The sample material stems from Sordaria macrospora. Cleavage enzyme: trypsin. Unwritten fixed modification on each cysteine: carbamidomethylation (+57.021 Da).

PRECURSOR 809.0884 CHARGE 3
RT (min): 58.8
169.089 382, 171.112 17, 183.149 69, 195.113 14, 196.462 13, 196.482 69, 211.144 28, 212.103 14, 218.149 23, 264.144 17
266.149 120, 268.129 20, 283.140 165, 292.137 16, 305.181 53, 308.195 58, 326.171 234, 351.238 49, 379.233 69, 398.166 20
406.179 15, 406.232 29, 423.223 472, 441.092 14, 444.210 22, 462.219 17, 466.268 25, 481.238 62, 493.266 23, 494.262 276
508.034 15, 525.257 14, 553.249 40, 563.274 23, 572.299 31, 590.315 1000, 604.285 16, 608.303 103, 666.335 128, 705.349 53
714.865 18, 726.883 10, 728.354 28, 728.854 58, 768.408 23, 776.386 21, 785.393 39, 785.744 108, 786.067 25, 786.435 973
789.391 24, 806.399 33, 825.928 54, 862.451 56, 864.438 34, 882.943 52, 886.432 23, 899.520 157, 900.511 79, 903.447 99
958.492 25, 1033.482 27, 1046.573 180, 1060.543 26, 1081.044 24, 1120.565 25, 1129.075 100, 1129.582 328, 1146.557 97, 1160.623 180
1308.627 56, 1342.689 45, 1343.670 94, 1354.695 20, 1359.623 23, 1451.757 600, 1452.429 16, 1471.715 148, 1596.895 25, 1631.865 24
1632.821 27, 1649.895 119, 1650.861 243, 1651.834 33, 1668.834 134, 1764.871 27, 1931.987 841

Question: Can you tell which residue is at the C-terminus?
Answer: K, lysine.

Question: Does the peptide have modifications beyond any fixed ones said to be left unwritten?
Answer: No modification to report.

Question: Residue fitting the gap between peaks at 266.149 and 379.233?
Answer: Gap of 113.084 observed, consistent with residue mass 113.084 for leucine or isoleucine (L/I).

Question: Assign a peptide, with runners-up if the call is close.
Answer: APPLDPANPTPGHNFLPVPSTSAK
Chance of being right: 99%
Competing matches: none in contention

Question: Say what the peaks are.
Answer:
- 218.149: y2
- 305.181: y3
- 406.232: y4
- 493.266: y5
- 590.315: y6
- 786.435: y8
- 899.520: y9
- 1046.573: y10
- 1160.623: y11
- 1354.695: y13
- 1451.757: y14
- 1649.895: y16
- 1931.987: y19
- 1129.075: y22++
- 266.149: b3
- 379.233: b4
- 494.262: b5
- 776.386: b8
- 572.299: y6-H2O
- 768.408: y15-NH3++
- 1631.865: y16-H2O
- 1632.821: y16-NH3
- 1120.565: y22-NH3++
- 958.492: b19-NH3++
- 351.238: a4
- 466.268: a5
- 183.149: int(PL-CO)
- 195.113: int(PP)
- 211.144: int(PL)
- 212.103: int(NP)
- 283.140: int(PAN)
- 292.137: int(PGH)
- 308.195: int(PPL)
- 326.171: int(PLD)
- 398.166: int(DPAN)
- 406.179: int(PGHN)
- 423.223: int(PPLD)
- 444.210: int(PSTSA)
- 481.238: int(PANPT)
- 553.249: int(PGHNF)
- 604.285: int(PTPGHN)
- 608.303: int(PLDPAN)
- 666.335: int(PGHNFL)

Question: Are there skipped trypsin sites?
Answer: No missed cleavages.